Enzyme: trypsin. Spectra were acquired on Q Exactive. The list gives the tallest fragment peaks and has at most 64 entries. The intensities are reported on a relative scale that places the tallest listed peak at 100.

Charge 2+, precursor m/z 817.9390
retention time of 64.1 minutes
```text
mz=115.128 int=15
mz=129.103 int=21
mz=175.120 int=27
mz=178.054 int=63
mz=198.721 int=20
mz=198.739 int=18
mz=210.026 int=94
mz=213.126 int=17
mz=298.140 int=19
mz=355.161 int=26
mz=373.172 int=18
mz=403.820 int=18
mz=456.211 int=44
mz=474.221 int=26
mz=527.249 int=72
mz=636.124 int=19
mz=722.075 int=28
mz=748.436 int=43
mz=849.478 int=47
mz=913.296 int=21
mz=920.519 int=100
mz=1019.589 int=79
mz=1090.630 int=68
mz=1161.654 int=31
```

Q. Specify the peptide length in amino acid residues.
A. 17 residues long.

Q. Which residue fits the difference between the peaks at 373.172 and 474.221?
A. Gap: 101.049 | Match: threonine (T) | Residue mass: 101.048

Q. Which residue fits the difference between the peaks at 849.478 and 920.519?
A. Subtraction gives 71.041, which matches the residue mass of alanine (A) (71.037).

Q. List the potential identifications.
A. [+42.0106]-ATTGTAAVATGTSTVKR (near certain)

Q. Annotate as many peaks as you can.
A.
y1: 175.120
y7: 748.436
y8: 849.478
y9: 920.519
y10: 1019.589
y11: 1090.630
y12: 1161.654
b4: 373.172
b5: 474.221
b3-H2O: 298.140
b4-H2O: 355.161
b5-H2O: 456.211
b6-H2O: 527.249

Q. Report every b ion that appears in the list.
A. b4 and b5.